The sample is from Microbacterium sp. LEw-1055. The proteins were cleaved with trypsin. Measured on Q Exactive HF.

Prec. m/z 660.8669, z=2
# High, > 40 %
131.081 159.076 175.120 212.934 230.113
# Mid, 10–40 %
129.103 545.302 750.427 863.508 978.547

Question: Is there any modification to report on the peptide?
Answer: No modifications to list.

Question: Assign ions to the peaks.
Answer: y1 +R 175.120; y6 750.427; y7 +L 863.508; y8 +D 978.547; b2 +SA 159.076; b3 +A 230.113; a2 131.081

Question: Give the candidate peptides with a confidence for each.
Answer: SAALDLGKYNIR (confident)

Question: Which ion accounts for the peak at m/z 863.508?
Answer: The ion observed at m/z 863.508 is y7. It represents the last 7 residues (LGKYNIR), charge 1+.

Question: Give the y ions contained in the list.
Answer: y1, y6, y7 and y8.

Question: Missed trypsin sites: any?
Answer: Yes; the enzyme missed 1, after K8.